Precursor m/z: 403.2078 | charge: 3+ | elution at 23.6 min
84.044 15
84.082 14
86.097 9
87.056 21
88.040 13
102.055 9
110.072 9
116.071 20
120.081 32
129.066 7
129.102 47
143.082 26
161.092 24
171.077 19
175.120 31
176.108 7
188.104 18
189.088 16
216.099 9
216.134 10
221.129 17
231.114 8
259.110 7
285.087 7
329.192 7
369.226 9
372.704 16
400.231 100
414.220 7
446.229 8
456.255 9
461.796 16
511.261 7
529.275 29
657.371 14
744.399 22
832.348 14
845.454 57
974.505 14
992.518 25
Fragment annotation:
84.044  Imm-E-18
84.082  Imm-K-17
87.056  a1
102.055  Imm-E
120.081  Imm-F
161.092  internal TS-28
171.077  internal TS-18
175.120  y1
188.104  a2
189.088  internal TS
216.099  b2
216.134  internal SK
329.192  y5^2
372.704  y6^2
400.231  y3
414.220  y7-18^2
446.229  internal TSKE
511.261  y4-18
529.275  y4
657.371  y5
744.399  y6
845.454  y7
974.505  y8-18
992.518  y8
Ranked matches: {"NTFTSKEPQR": "almost certain, 99%"}
PTMs: none
Elemental formula: C51H82N16O18
Calculated mass: 1206.5993 Da
Mass error: +1.9 ppm
Cleavages seen: 7 of 9
Residues the ladder does not order: N1-T2, P8-Q9

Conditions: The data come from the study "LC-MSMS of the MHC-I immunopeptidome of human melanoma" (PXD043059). The analysed material came from Homo sapiens. Recorded for this sample: extract: MHC class I immunoprecipitated peptides. Was there a digestion step? No, the peptides were measured without protease treatment. For these measurements the instrument was orbitrap.